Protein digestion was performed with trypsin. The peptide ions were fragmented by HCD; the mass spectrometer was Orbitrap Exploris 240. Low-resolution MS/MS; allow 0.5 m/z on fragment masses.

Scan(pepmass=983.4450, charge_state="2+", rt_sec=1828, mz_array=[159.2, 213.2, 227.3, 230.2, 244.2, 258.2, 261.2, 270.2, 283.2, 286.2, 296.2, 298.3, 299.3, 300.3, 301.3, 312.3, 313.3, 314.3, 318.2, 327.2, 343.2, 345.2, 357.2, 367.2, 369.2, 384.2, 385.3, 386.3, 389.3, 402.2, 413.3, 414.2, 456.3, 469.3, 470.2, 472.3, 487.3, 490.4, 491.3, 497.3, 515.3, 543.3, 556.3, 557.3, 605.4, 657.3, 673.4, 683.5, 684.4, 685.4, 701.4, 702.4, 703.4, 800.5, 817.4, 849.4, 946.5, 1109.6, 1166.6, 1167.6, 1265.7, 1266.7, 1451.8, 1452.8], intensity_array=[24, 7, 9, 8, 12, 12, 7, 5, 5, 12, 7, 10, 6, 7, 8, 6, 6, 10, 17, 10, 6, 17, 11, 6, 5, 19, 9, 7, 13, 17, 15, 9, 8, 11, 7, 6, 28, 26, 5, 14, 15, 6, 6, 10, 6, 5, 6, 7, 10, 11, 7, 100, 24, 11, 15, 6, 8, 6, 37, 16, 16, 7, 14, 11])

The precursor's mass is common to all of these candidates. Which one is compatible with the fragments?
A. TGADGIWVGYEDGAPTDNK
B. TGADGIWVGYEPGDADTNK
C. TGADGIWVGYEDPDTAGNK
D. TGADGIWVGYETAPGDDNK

C
b and y ions matched in the spectrum: 15 for A, 14 for B, 19 for C and 15 for D.

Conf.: very high, 99%
Matched peaks: 261.2: y2; 318.2: y3; 389.3: y4; 490.4: y5; 605.4: y6; 702.4: y7; 817.4: y8; 946.5: y9; 1109.6: y10; 1166.6: y11; 1265.7: y12; 1451.8: y13; 230.2: b3; 345.2: b4; 402.2: b5; 515.3: b6; 701.4: b7; 800.5: b8; 244.2: y2-NH3; 300.3: y3-H2O; 301.3: y3-NH3; 472.3: y5-H2O; 685.4: y7-NH3; 213.2: b3-NH3; 327.2: b4-H2O; 384.2: b5-H2O; 497.3: b6-H2O; 683.5: b7-H2O; 487.3: a6; 673.4: a7; 684.4: y7-H2O or b7-NH3; 491.3: y5 iso1; 703.4: y7 iso1; 1167.6: y11 iso1; 1266.7: y12 iso1; 1452.8: y13 iso1